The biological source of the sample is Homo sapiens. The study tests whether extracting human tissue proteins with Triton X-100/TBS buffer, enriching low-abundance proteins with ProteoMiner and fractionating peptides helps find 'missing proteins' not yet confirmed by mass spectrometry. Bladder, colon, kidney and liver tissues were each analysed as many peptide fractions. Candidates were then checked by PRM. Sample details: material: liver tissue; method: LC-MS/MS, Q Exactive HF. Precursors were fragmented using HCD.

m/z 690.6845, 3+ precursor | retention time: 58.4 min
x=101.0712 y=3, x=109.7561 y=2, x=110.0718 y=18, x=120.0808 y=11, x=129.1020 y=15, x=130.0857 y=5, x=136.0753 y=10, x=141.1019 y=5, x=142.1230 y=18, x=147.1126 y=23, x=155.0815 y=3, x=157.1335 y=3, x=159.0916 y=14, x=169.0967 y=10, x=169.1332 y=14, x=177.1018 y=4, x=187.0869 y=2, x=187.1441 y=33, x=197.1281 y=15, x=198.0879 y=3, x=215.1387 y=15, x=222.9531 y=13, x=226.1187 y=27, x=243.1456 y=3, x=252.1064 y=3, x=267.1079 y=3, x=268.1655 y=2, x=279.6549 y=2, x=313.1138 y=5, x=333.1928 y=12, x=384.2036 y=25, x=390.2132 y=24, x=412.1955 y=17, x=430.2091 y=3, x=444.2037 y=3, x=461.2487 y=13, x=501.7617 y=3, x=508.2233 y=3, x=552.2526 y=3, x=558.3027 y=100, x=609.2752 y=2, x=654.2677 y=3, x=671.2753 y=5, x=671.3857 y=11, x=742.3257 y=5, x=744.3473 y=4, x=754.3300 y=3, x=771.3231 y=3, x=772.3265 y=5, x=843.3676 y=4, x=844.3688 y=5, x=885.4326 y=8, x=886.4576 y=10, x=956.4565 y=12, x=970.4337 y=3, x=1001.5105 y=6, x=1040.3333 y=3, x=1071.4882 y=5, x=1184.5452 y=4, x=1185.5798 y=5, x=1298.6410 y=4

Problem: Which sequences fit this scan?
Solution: ITAQNHGYALDNTLPAGWK, probability 99%

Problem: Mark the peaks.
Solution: {"y5": 558.3027, "a2": 187.1441, "internal PAG": 226.1187, "y3": 390.2132, "y1": 147.1126, "immonium H": 110.0718, "internal PAGW": 412.1955, "b2-18": 197.1281, "y1-18": 129.1020, "b2": 215.1387, "immonium W": 159.0916, "y4": 461.2487, "y2": 333.1928, "b9": 956.4565, "y6": 671.3857, "internal PA": 169.0967, "immonium Y": 136.0753, "y9": 1001.5105, "y1-17": 130.0857, "internal PA-28": 141.1019, "immonium Q": 101.0712, "internal NH": 252.1064, "y5(2+)": 279.6549, "b3-18": 268.1655}

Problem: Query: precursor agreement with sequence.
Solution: m/z calculated: 690.6850. Resulting error: -0.7 ppm.

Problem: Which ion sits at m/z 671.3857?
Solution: Peak at m/z 671.3857, assigned y6: the last 6 residues (LPAGWK), charge 1+.

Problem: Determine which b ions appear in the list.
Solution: b2 and b9.

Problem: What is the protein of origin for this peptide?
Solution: Carbamoyl-phosphate synthase [ammonia], mitochondrial (CPS1, P31327), residues 332 to 350.